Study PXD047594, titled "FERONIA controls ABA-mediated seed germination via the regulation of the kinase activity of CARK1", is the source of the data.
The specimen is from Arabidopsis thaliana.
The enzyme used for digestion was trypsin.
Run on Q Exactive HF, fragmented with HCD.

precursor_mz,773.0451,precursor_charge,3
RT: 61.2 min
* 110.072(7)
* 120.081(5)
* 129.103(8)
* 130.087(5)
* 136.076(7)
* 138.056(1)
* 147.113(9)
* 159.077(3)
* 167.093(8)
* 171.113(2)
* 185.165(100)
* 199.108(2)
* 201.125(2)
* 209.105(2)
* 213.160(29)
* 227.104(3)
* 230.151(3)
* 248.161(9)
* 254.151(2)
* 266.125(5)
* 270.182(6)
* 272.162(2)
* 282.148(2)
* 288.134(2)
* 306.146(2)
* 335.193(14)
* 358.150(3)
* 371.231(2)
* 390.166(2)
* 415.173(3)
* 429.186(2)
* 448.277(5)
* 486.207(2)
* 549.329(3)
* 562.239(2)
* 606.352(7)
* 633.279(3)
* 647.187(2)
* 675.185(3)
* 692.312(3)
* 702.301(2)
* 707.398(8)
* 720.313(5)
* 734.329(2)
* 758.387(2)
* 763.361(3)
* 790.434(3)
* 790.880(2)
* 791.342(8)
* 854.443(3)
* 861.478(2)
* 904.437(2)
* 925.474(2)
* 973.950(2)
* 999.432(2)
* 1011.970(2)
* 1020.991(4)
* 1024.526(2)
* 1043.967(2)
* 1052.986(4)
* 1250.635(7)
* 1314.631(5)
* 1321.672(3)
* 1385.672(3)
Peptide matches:
- VLGTFGYH[Carbamidomethyl]APEYAM[Oxidation]TGTLSTK, leaning, 70%
Fragment matches: 110.072 (immonium H); 120.081 (immonium F); 129.103 (y1-H2O+); 130.087 (y1-NH3+); 136.076 (immonium Y); 147.113 (y1+); 159.077 (int GT); 171.113 (int LG); 185.165 (a2+); 199.108 (int PE-CO); 201.125 (int LS); 213.160 (b2+); 227.104 (int PE); 230.151 (y2-H2O+); 248.161 (y2+); 254.151 (int LGT-H2O); 266.125 (int H[Carbamidomethyl]A); 270.182 (b3+); 272.162 (int LGT); 288.134 (int GTF-H2O); 306.146 (int GTF); 335.193 (y3+); 358.150 (int YH[Carbamidomethyl]); 371.231 (b4+); 390.166 (int PEY); 415.173 (int GYH[Carbamidomethyl]); 448.277 (y4+); 549.329 (y5+); 606.352 (y6+); 707.398 (y7+); 790.434 (y8-CH4SO+); 854.443 (y8+); 861.478 (y9-CH4SO+); 925.474 (y9+); 973.950 (y17++); 1020.991 (y19-CH4SO++); 1043.967 (y19-H2O++); 1052.986 (y19++); 1250.635 (y12-CH4SO+); 1314.631 (y12+); 1321.672 (y13-CH4SO+); 1385.672 (y13+)